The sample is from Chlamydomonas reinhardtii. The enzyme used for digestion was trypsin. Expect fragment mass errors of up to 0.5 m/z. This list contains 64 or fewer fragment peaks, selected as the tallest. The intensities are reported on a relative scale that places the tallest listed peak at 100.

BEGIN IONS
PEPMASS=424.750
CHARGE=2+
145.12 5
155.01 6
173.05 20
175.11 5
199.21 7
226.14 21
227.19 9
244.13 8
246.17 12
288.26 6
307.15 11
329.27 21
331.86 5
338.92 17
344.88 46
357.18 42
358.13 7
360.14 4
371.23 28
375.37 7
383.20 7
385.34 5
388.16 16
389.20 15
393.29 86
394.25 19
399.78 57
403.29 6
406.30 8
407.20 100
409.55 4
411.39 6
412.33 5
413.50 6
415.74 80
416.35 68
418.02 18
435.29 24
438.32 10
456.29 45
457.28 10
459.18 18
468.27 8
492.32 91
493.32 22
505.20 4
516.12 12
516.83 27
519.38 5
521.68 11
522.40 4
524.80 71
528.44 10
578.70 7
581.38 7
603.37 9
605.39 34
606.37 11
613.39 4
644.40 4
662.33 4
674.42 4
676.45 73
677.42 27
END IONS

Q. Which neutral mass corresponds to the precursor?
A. It is 847.485 Da, since (m/z − 1.00728) × 2 gives that value.

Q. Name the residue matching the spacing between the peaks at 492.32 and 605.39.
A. The spacing of 113.07 matches leucine or isoleucine (L/I), whose residue mass is 113.08.

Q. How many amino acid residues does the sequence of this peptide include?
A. A total of 8 residues.

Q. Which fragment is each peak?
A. 492.32 -> y(4) | 393.29 -> y(3) | 415.74 -> precursor-H2O++ | 676.45 -> y(6) | 456.29 -> b(5) | 357.18 -> b(4) | 605.39 -> y(5) | 677.42 -> y(6) iso1 | 493.32 -> y(4) iso1 | 226.14 -> b(3)-H2O | 329.27 -> a(4) | 173.05 -> b(2) | 394.25 -> y(3) iso1 | 338.92 -> y(6)++ | 246.17 -> y(2) | 606.37 -> y(5) iso1 | 457.28 -> b(5) iso1 | 438.32 -> b(5)-H2O | 603.37 -> b(6) | 244.13 -> b(3) | 358.13 -> b(4) iso1 | 155.01 -> b(2)-H2O | 145.12 -> a(2) | 175.11 -> y(1) | 674.42 -> b(7)

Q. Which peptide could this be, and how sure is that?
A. ATALVFAR (99%)

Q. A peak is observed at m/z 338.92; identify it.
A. What appears at m/z 338.92 is y(6)++, namely the last 6 residues (ALVFAR), charge 2+.

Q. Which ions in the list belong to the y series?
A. y1, y2, y3, y4, y5 and y6.

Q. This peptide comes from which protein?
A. Uncharacterized protein (CHLRE_14g610501v5, A0A2K3CX72), residues 121 to 128.

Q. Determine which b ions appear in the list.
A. b2, b3, b4, b5, b6 and b7.